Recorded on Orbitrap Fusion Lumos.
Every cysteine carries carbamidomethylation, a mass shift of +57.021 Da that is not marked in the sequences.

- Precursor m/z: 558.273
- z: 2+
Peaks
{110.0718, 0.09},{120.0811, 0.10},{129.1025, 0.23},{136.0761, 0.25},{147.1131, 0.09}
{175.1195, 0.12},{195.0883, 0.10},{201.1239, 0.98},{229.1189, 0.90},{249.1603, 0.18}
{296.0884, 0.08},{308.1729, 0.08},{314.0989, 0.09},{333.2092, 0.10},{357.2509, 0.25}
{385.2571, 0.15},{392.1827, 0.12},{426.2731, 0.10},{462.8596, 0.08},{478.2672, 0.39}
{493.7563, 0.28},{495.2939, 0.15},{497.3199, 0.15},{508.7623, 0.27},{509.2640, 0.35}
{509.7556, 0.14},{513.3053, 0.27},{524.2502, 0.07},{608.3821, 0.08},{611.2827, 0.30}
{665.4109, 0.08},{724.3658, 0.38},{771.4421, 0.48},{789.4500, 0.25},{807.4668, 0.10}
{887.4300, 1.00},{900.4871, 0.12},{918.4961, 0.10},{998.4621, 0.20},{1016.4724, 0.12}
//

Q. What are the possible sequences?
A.
* VEYISS[Phospho]PLK, probability 98%

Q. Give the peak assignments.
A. 887.4300: y7; 201.1239: a2; 229.1189: b2; 724.3658: y6; 611.2827: y5; 513.3053: y5-H3PO4; 789.4500: y7-H3PO4; 136.0761: immonium Y; 357.2509: y3; 129.1025: y1-H2O; 998.4621: y8-H2O; 1016.4724: y8; 392.1827: b3; 426.2731: y4-H3PO4; 918.4961: y8-H3PO4; 147.1131: y1; 524.2502: y4